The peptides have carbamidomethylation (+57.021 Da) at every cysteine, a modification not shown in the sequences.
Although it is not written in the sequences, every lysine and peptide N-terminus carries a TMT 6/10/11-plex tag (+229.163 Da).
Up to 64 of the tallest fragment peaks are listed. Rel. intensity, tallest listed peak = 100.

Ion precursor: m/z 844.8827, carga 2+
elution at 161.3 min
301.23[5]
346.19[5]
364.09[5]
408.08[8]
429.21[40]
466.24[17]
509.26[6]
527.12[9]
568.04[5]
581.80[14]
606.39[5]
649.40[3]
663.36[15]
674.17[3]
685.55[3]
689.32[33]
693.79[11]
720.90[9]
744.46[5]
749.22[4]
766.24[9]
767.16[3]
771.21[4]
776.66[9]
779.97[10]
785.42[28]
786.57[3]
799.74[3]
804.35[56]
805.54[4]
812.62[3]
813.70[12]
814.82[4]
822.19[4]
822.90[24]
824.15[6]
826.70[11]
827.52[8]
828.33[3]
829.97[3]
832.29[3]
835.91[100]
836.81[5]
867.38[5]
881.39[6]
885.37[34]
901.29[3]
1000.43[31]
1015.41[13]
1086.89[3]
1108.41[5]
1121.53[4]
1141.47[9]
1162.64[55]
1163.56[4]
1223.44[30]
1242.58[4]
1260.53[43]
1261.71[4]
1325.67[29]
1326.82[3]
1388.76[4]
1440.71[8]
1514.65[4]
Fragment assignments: 364.09: y_3 +DET | 527.12: y_4 +Y | 674.17: y_5 +F | 885.37: y_7 +PN | 1000.43: y_8 +D | 1260.53: y_10 +PY | 301.23: b_1 +A | 429.21: b_2 +Q | 689.32: b_4 +PY | 804.35: b_5 +D | 901.29: b_6 +P | 1015.41: b_7 +N | 1162.64: b_8 +F | 1325.67: b_9 +Y | 1440.71: b_10 +D | 346.19: y_3-H2O | 771.21: y_6-NH3 | 867.38: y_7-H2O | 1242.58: y_10-H2O | 835.91: parent-H2O^2 | 805.54: b_5 13C | 1261.71: y_10 13C | 1326.82: b_9 13C
Plausible peptides:
1. AQPYDPNFYDET (confidence 0.99)
PTMs: only the fixed ones | Share of listed intensity explained: 60% | Neutral mass: 1687.751 Da | Cleavage: one end was not made by the enzyme | Residues the ladder does not order: P3-Y4, E11-T12

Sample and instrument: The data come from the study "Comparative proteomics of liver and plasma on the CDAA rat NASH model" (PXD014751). The material is from Rattus norvegicus. Protease used: trypsin. Peptides were fragmented with CID and the spectra were recorded on Orbitrap Fusion Lumos. The fragment scans are low resolution (about ±0.5 m/z).